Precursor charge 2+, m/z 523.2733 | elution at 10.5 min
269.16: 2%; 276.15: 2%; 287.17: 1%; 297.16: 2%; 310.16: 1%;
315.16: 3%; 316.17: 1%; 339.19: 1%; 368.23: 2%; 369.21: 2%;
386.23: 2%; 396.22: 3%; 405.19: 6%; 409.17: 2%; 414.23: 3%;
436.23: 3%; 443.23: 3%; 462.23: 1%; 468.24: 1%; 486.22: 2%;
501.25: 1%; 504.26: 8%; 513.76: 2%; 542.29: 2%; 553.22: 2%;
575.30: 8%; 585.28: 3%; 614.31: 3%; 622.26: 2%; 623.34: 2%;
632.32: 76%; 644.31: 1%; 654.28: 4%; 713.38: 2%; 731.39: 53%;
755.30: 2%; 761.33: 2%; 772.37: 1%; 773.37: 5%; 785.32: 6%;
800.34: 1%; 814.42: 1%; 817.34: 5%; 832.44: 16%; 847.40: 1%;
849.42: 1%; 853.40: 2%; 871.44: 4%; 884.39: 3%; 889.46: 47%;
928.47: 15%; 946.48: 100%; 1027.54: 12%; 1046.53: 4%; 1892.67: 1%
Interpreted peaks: 276.15 is y2 +EK, 405.19 is y3 +E, 504.26 is y4 +V, 575.30 is y5 +A, 632.32 is y6 +G, 731.39 is y7 +V, 832.44 is y8 +T, 889.46 is y9 +G, 946.48 is y10 +G, 315.16 is b4, 414.23 is b5 +V, 542.29 is b7 +GA, 614.31 is y6-H2O, 713.38 is y7-H2O, 814.42 is y8-H2O, 871.44 is y9-H2O, 436.23 is y9-H2O^2, 928.47 is y10-H2O, 297.16 is b4-H2O, 396.22 is b5-H2O, 623.34 is b8-H2O, 287.17 is a4
Sequence: VGGTVGAVEEK (99%)
Calculated mass: 1044.5451 Da
Mass error: -12.5 ppm
Organism: Periconia digitata

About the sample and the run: Organism: Periconia digitata. The sample: strain: Y3 (CNCM I-4278); material: mycelium. Protease used: trypsin. Run on timsTOF Pro.